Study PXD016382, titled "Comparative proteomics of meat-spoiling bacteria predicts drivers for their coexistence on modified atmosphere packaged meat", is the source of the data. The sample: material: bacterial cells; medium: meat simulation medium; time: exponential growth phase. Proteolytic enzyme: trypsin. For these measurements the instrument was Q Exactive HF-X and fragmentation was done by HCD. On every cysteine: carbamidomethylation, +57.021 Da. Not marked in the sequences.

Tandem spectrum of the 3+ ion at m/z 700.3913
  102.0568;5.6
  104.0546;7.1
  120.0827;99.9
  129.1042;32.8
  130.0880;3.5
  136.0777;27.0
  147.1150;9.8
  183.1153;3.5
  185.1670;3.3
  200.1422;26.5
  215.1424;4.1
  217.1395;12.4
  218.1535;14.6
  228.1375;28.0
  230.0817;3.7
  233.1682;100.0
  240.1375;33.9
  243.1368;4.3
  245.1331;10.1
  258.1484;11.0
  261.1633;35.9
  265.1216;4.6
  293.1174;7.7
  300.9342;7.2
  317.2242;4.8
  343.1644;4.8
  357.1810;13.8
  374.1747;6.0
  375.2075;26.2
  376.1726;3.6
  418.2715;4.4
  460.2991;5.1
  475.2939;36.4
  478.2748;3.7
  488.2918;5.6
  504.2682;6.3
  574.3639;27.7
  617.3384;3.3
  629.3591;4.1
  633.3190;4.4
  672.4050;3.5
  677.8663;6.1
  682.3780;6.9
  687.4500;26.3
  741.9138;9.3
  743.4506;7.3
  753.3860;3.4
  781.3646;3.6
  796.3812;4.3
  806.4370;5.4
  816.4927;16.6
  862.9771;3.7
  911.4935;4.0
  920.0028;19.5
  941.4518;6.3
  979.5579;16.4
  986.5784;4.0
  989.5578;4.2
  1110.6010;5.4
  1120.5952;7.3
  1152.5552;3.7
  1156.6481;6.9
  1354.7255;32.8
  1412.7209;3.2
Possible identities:
* FLNIEKPFMYELVGTVAK: near certain
Mods: none
Elemental formula: C100H155N21O26S
Precursor mass error: +16.6 ppm
Matched intensity: 89%
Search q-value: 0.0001
Peak assignments:
y1 147.1150
y2 218.1535
y3 317.2242
y4 418.2715
y5 475.2939
y6 574.3639
y7 687.4500
y8 816.4927
y9 979.5579
y10 1110.6010
y12 1354.7255
y12²⁺ 677.8663
y13²⁺ 741.9138
y14²⁺ 806.4370
y15²⁺ 862.9771
y16²⁺ 920.0028
b2 261.1633
b3 375.2075
b4 488.2918
b5 617.3384
b8 989.5578
b9 1120.5952
b11 1412.7209
y1-H2O 129.1042
y1-NH3 130.0880
y2-H2O 200.1422
y16-NH3²⁺ 911.4935
a2 233.1682
a4 460.2991
internal IE-CO 215.1424
internal LN 228.1375
internal EK-H2O 240.1375
internal IE 243.1368
internal PF 245.1331
internal EK 258.1484
internal YE-CO 265.1216
internal YE 293.1174
internal NIE 357.1810
internal PFM 376.1726
internal KPFM 504.2682
internal PFMYEL 781.3646
immonium E 102.0568
immonium M 104.0546
immonium F 120.0827
immonium Y 136.0777